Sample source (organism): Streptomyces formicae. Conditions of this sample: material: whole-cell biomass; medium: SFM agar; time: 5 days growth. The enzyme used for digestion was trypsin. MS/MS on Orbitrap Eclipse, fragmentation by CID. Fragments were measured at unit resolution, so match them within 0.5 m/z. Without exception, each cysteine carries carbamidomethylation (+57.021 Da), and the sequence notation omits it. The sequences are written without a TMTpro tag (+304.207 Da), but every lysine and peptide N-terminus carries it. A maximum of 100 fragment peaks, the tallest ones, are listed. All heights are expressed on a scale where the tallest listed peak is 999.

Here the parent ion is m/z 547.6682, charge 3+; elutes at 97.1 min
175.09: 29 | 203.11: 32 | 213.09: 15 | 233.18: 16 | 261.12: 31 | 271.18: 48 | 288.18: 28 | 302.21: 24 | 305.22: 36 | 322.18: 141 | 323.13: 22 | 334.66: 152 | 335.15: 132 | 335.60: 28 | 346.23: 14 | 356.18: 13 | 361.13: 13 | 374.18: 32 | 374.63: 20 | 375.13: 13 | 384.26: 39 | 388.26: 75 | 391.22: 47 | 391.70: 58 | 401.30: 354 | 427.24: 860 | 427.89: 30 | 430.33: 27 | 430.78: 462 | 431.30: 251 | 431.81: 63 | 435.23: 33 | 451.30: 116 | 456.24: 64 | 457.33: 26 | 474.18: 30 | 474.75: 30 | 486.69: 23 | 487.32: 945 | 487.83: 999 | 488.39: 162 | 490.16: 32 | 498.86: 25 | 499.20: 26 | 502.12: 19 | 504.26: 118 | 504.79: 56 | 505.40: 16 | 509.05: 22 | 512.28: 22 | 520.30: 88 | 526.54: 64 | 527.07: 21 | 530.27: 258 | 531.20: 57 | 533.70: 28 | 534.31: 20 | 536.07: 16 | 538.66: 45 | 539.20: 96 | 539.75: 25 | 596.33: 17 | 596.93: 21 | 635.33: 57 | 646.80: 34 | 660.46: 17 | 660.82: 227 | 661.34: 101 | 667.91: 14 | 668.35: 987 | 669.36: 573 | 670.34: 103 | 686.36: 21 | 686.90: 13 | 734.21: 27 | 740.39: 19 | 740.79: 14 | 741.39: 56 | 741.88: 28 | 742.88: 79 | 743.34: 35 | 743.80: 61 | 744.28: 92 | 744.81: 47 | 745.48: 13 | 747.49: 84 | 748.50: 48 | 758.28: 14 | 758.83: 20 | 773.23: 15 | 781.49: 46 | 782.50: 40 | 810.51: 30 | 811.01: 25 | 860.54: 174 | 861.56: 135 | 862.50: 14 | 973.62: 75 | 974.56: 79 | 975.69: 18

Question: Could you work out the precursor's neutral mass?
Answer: That works out to 1639.983 Da: (m/z − 1.00728) × 3.

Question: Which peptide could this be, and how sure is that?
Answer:
1. SLELLIPDPALR, 0.99

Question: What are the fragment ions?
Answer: y1 at 175.09, y2 at 288.18, y4 at 456.24, y6 at 668.35, y6²⁺ at 334.66, y7 at 781.49, y9²⁺ at 504.26, b4 at 747.49, b5 at 860.54, b5²⁺ at 430.78, b6 at 973.62, b6²⁺ at 487.32, y4 isotope at 457.33, b4 isotope at 748.50

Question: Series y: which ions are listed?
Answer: y1, y2, y4, y6, y7 and y9.

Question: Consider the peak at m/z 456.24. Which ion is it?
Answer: mz=456.24; ion=y4; description=the last 4 residues (PALR), charge 1+